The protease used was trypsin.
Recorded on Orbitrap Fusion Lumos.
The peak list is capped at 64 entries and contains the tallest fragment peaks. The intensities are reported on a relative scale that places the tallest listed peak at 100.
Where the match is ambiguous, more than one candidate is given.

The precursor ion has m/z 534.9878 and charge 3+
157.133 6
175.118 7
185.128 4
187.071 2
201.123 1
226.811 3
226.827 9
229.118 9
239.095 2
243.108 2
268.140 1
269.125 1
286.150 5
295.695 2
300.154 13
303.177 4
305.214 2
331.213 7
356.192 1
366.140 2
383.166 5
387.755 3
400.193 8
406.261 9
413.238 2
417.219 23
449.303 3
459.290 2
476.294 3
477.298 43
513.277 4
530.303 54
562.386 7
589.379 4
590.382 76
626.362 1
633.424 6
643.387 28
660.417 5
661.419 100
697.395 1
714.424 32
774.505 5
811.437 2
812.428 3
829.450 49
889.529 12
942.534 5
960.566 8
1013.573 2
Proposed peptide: (+304.21)-TALAIDAIINQR - 99%
Molecular formula: C64[13C]7H124N18[15N]2O21
Error: -0.6 ppm
Share of listed intensity explained: 92%
Precursor neutral mass: 1601.942 Da
Assignments:
175.118 → y_1
303.177 → y_2
417.219 → y_3
530.303 → y_4
643.387 → y_5
714.424 → y_6
829.450 → y_7
942.534 → y_8
1013.573 → y_9
406.261 → b_1
477.298 → b_2
590.382 → b_3
661.419 → b_4
774.505 → b_5
889.529 → b_6
960.566 → b_7
286.150 → y_2-NH3
400.193 → y_3-NH3
513.277 → y_4-NH3
626.362 → y_5-NH3
697.395 → y_6-NH3
811.437 → y_7-H2O
812.428 → y_7-NH3
459.290 → b_2-H2O
449.303 → a_2
562.386 → a_3
633.424 → a_4
157.133 → int. AL-CO
185.128 → int. AL
187.071 → int. DA
201.123 → int. ID-CO
229.118 → int. ID
243.108 → int. NQ
300.154 → int. AID
356.192 → int. INQ
413.238 → int. LAID
305.214 → intact tag